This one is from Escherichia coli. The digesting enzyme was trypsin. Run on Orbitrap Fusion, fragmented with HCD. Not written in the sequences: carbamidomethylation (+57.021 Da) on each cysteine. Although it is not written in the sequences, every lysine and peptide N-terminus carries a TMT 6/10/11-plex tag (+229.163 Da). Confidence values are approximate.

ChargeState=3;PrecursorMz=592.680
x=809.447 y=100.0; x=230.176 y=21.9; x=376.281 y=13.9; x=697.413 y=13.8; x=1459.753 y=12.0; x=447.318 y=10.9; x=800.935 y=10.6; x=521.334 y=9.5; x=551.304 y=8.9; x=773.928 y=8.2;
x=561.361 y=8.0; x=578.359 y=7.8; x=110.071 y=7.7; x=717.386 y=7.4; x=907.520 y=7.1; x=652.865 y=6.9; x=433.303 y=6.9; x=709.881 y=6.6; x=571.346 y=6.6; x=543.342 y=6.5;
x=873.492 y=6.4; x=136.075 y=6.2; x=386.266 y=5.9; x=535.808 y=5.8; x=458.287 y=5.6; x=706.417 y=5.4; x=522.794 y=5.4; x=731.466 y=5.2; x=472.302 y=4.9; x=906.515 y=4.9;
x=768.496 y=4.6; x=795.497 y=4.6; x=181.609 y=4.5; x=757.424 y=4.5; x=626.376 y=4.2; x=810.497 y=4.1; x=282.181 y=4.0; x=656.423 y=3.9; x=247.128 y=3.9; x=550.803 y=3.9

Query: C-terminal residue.
K, lysine.

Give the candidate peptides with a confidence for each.
LEALREEQMAK - near certain

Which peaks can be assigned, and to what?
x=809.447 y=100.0 ?; x=230.176 y=21.9 ?; x=376.281 y=13.9 y1+; x=697.413 y=13.8 ?; x=1459.753 y=12.0 ?; x=447.318 y=10.9 y2+; x=800.935 y=10.6 ?; x=521.334 y=9.5 ?; x=551.304 y=8.9 ?; x=773.928 y=8.2 ?;
x=561.361 y=8.0 ?; x=578.359 y=7.8 y3+; x=110.071 y=7.7 ?; x=717.386 y=7.4 y10++; x=907.520 y=7.1 ?; x=652.865 y=6.9 y9++; x=433.303 y=6.9 ?; x=709.881 y=6.6 ?; x=571.346 y=6.6 ?; x=543.342 y=6.5 b3+;
x=873.492 y=6.4 ?; x=136.075 y=6.2 ?; x=386.266 y=5.9 ?; x=535.808 y=5.8 b7++; x=458.287 y=5.6 ?; x=706.417 y=5.4 y4+; x=522.794 y=5.4 ?; x=731.466 y=5.2 ?; x=472.302 y=4.9 b2+; x=906.515 y=4.9 ?;
x=768.496 y=4.6 ?; x=795.497 y=4.6 b5-NH3+; x=181.609 y=4.5 ?; x=757.424 y=4.5 ?; x=626.376 y=4.2 ?; x=810.497 y=4.1 ?; x=282.181 y=4.0 ?; x=656.423 y=3.9 b4+; x=247.128 y=3.9 ?; x=550.803 y=3.9 ?

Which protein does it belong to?
Glutamate--tRNA ligase (gltX, Q8XBN2), residues 105 to 115.

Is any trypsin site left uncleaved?
The enzyme failed to cut after R5, giving a count of 1.